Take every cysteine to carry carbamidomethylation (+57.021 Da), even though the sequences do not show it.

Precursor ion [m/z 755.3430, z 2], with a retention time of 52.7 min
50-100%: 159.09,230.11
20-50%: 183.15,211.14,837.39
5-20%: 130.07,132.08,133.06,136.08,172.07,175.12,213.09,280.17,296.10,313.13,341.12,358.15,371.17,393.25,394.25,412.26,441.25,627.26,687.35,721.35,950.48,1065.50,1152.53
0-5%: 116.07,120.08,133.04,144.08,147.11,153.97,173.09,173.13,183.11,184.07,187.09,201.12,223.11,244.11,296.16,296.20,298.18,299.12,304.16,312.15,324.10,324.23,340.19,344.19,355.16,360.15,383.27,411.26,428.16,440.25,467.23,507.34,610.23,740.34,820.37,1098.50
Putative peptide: NGWSDLPICYER [firm]
Modifications: only the fixed ones; Calculated mass: 1508.6718 Da; Matched intensity: 55%; Bonds covered: 10 of 11; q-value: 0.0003; Species: Homo sapiens
Explained peaks: 133.04 imm(C(cam)), 136.08 imm(Y), 144.08 a2, 159.09 imm(W), 172.07 b2, 175.12 y1, 183.15 internal-LP-CO, 211.14 internal-LP, 244.11 internal-GW, 296.10 internal-CY-CO, 304.16 y2, 324.10 internal-CY, 324.23 internal-LPI, 341.12 b3-NH3, 358.15 b3, 371.17 internal-PIC, 428.16 b4-NH3, 467.23 y3, 610.23 y4-NH3, 627.26 y4, 740.34 y5, 820.37 y6-NH3, 837.39 y6, 950.48 y7, 1065.50 y8, 1152.53 y9

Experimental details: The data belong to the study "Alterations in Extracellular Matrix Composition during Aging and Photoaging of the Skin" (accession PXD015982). The biological source of the sample is Homo sapiens. Sample details: material: skin, forearm (sun-exposed); extract: cellular fraction (NaCl/CHAPS). Digestion protease: trypsin. Instrument of acquisition: LTQ Orbitrap Velos.